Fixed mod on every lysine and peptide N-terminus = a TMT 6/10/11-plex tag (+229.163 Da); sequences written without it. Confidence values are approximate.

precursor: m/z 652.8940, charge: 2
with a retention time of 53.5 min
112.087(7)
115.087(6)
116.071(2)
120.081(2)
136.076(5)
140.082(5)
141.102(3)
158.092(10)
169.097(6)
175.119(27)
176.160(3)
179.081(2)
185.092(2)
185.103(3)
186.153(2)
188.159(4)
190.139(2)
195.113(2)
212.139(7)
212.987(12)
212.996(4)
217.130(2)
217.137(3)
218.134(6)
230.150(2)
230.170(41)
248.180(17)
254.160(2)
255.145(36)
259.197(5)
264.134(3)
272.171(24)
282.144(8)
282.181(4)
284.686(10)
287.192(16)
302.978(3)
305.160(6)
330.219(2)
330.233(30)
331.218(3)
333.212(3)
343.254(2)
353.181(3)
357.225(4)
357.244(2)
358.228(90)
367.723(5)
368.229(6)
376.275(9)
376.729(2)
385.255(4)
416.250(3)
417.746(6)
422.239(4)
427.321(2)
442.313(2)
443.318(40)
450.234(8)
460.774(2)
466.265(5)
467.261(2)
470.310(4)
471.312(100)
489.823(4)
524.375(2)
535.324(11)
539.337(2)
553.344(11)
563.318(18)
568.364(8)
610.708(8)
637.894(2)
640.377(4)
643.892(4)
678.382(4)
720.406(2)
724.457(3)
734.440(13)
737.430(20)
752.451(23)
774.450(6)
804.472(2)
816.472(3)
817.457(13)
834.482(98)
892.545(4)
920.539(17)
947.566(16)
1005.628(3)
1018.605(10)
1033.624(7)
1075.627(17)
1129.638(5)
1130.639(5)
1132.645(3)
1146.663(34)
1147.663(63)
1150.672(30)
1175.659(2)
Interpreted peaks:
175.12,y1 +R
272.17,y2 +P
385.26,y3 +L
553.34,y5 +PA
640.38,y6 +S
737.43,y7 +P
834.48,y8 +P
417.75,y8²⁺
947.57,y9 +L
1018.61,y10 +A
287.19,b1 +G
358.23,b2 +A
471.31,b3 +L
568.36,b4 +P
752.45,b6 +PS
920.54,b8 +PA
1033.62,b9 +L
158.09,y1-NH3
254.16,y2-H2O
255.15,y2-NH3
368.23,y3-NH3
720.41,y7-NH3
816.47,y8-H2O
817.46,y8-NH3
734.44,b6-H2O
259.20,a1
330.23,a2
443.32,a3
724.46,a6
892.55,a8
1005.63,a9
643.89,p-H2O²⁺
141.10,PA-CO internal
169.10,PA internal
185.09,PS internal
195.11,PP internal
264.13,PPS-H2O internal
282.14,PPS internal
282.18,ALP internal
353.18,PSPA internal
450.23,PPSPA internal
466.27,PSPAL internal
563.32,PPSPAL internal
112.09,immonium R-NH3
230.17,tag ion
ID: GALPPSPALPR
Assignment confidence: 99%
Other candidates: none
Modifications: only the fixed ones | Chemical formula: C57[13C]4H102N15[15N]O15 | Error: -6.2 ppm | Matched intensity: 68% | Bonds covered: 9 of 10 | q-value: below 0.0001 | Protein: Synaptopodin (SYNPO, A0A3Q2HD71) | Location: 854-864 | Taxon: Equus caballus | Neutral mass: 1303.773 Da

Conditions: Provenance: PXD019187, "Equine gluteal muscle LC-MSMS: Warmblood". The specimen is from Equus caballus. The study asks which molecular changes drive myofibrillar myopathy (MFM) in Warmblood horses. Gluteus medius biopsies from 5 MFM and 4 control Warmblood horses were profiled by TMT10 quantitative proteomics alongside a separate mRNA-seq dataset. Recorded for this sample: strain: Warmblood; material: gluteus medius muscle; mixed groups: myofibrillar myopathy and control horses in one TMT10 set; extract: RIPA buffer protein extract, tryptic peptides. Digestion: trypsin. The mass spectrometer used for acquisition was Q Exactive HF.